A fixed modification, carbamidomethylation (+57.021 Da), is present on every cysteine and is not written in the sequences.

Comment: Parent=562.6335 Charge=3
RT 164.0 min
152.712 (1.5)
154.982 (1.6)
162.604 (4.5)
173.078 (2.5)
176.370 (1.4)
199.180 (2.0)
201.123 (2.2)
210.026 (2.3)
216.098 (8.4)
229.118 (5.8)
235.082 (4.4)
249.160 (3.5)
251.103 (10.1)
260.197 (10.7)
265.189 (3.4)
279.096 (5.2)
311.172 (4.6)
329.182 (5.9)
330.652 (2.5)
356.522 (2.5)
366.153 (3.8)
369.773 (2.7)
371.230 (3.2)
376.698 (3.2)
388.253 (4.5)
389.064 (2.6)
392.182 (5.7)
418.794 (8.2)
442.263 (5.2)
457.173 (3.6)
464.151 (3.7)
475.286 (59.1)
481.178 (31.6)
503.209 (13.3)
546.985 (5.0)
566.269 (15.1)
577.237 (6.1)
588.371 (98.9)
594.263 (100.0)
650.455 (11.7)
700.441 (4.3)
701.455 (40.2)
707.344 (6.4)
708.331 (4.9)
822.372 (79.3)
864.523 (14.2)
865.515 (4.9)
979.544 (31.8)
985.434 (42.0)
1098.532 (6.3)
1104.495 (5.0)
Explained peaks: 201.123 = internal LS; 216.098 = internal SQ; 229.118 = internal DI; 235.082 = b(2)-NH3; 251.103 = internal DY-CO; 260.197 = y(2); 279.096 = internal DY; 311.172 = internal LSQ-H2O; 329.182 = internal LSQ; 366.153 = b(4); 371.230 = y(3)-NH3; 388.253 = y(3); 392.182 = internal IDY; 442.263 = internal LLSQ; 464.151 = b(5)-NH3; 475.286 = y(4); 481.178 = b(5); 566.269 = a(6); 577.237 = b(6)-NH3; 588.371 = y(5); 594.263 = b(6); 701.455 = y(6); 707.344 = b(7); 822.372 = b(8); 864.523 = y(7); 979.544 = y(8); 985.434 = b(9)
Best candidate: NHGGDIIDYLLSQLK
Reliability: 0.99
Could also be: nothing close
Modified residues: none; Molecular formula: C75H120N20O24; Precursor error: +0.1 ppm; Share of listed intensity explained: 85%; Cleavages seen: 10 of 14; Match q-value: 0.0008; Specificity: one end was not made by the enzyme

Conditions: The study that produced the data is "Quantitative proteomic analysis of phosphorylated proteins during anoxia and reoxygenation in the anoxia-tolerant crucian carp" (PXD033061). The sample under study is from Carassius carassius. Brain tissue lysed, acetone-precipitated, reduced, alkylated and trypsin-digested; phosphopeptides enriched on TiO2; nano-LC C18 50 cm, 180 min gradient; Q Exactive data-dependent top-10 HCD, label-free quantitation. Experimental condition: material: brain; extract: phosphopeptides (TiO2 enrichment). The peptides come from proteins digested with trypsin. Acquisition instrument: Q Exactive.